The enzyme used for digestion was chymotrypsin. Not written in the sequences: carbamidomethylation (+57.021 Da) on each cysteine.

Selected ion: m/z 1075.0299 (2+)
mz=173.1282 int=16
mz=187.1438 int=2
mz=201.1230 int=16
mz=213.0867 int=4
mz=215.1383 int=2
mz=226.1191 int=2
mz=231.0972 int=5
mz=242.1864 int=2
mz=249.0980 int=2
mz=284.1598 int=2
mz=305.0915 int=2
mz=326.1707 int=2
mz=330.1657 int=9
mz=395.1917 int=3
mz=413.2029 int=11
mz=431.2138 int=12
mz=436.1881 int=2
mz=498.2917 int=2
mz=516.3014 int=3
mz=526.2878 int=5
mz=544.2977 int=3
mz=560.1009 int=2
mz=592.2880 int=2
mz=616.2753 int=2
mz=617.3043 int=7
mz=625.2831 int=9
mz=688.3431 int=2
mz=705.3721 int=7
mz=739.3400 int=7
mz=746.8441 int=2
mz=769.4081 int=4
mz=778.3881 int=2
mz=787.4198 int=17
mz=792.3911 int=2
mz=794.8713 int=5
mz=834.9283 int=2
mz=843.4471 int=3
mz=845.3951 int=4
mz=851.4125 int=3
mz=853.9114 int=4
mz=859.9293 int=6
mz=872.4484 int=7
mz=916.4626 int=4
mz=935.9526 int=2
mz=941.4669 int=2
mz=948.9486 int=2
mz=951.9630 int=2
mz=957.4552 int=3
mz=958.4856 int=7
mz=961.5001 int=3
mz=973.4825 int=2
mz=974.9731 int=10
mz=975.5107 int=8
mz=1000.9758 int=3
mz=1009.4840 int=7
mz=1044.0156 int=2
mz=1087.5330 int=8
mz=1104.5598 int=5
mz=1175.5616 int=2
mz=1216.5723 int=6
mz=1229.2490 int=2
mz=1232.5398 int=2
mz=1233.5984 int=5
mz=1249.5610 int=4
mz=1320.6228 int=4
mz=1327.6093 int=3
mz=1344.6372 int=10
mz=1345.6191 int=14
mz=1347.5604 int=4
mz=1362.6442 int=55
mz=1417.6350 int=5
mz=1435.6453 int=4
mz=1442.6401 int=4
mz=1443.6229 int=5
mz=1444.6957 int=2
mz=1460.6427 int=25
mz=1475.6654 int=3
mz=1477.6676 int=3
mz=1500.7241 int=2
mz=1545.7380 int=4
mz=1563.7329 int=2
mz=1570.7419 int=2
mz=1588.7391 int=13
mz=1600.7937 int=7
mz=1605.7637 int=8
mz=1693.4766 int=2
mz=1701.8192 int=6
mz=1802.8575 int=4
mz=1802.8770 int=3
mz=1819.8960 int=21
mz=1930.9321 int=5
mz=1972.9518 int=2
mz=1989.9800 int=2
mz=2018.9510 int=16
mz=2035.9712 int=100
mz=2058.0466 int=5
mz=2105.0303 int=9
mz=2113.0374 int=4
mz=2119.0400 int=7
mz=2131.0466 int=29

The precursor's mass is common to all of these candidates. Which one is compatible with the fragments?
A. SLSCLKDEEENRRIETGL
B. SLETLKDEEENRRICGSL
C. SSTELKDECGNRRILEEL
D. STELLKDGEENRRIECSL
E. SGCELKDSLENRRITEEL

Option B. b and y ion matches: 4 for A, 23 for B, 1 for C, 13 for D and 3 for E.

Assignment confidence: 0.99
Fragment assignments: 1362.64 = y11, 1460.64 = y12-NH3, 1819.90 = y15, 787.42 = b7, 173.13 = a2, 201.12 = b2, 1345.62 = y11-NH3, 1588.74 = y13-NH3, 431.21 = b4, 413.20 = b4-H2O, 974.97 = y16^2, 1344.64 = y11-H2O, 330.17 = b3, 975.51 = y8, 1605.76 = y13, 1087.53 = y9-NH3, 1600.79 = b13, 705.37 = y6, 958.49 = y8-NH3, 1009.48 = b17^2, 739.34 = y12^2, 617.30 = y10^2, 1216.57 = y10-NH3, 1701.82 = y14-NH3, 859.93 = y14^2, 1233.60 = y10, 1104.56 = y9, 1930.93 = b16, 526.29 = b5-H2O, 231.10 = ET internal, 794.87 = y13-NH3^2, 213.09 = ET-H2O internal, 769.41 = b7-H2O, 916.46 = b8, 1477.67 = y12, 1802.88 = y15-NH3, 516.30 = a5, 544.30 = b5, 1000.98 = b17-NH3^2, 957.46 = b16-NH3^2, 851.41 = y14-NH3^2, 242.19 = LK internal, 792.39 = b13-NH3^2, 436.19 = y4, 305.09 = CGS internal, 187.14 = TL-CO internal, 1444.70 = b12, 215.14 = TL internal, 688.34 = y6-NH3